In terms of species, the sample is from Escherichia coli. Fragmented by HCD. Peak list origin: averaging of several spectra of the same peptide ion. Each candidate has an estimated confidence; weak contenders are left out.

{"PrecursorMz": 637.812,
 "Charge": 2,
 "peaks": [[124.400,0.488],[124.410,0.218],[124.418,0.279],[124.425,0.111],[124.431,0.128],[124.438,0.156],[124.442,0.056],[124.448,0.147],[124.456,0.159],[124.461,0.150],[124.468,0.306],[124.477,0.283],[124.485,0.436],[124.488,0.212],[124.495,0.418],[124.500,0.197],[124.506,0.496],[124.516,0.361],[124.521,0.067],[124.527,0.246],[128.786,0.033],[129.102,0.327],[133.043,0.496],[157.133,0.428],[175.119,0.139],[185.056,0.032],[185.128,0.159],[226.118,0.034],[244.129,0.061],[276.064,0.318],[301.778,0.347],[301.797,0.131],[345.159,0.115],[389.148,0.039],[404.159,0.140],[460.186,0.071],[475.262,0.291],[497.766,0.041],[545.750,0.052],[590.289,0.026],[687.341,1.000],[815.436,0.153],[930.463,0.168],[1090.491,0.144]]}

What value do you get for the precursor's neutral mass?
The value is 1273.609 Da, the product of (m/z − 1.00728) and 2.

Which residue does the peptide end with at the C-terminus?
Arginine, i.e. R.

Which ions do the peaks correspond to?
Imm-C(cam) 133.04
a2 157.13
y1 175.12
b2 185.13
b3 345.16
internal-LC(cam)D 389.15
internal-C(cam)DK 404.16
b4 460.19
y4 475.26
y9(2+) 545.75
y5 590.29
y6 687.34
y7 815.44
y8 930.46
y9 1090.49

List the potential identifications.
ALC(cam)DKPDTAQR [0.99]

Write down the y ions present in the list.
y1, y4, y5, y6, y7, y8 and y9.